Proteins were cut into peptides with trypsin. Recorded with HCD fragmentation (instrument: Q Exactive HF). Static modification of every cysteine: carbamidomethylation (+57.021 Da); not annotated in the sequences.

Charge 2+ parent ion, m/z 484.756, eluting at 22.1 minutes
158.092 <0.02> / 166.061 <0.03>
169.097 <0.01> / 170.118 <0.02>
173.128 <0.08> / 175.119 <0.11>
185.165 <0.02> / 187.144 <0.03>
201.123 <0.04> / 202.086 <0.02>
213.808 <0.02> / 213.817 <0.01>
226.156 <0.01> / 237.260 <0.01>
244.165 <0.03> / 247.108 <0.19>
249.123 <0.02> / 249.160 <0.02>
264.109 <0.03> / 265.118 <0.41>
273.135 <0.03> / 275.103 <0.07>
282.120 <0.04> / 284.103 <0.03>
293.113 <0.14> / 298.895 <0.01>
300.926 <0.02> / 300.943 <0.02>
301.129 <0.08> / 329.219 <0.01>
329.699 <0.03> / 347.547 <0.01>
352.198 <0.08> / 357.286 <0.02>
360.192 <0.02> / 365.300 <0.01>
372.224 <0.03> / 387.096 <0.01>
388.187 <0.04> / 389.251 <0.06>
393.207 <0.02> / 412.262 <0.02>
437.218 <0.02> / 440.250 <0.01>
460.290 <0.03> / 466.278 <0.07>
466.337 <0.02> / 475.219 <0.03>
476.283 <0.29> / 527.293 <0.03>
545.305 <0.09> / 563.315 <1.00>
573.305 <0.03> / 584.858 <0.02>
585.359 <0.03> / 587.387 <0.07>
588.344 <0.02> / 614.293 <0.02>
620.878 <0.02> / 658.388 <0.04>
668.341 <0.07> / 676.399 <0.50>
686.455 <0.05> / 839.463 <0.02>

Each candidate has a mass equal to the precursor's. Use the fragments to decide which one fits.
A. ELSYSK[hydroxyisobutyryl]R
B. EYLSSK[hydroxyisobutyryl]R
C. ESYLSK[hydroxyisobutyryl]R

B fits best. Ion matches (b and y): 4 for A, 7 for B and 4 for C.

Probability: 0.90
Annotated peaks:
158.092 y1-NH3
173.128 internal LS-CO
175.119 y1
201.123 internal LS
265.118 a2
275.103 b2-H2O
293.113 b2
329.699 y5-H2O^2
372.224 y2-NH3
388.187 b3-H2O
389.251 y2
475.219 b4-H2O
476.283 y3
545.305 y4-H2O
563.315 y4
658.388 y5-H2O
676.399 y5
839.463 y6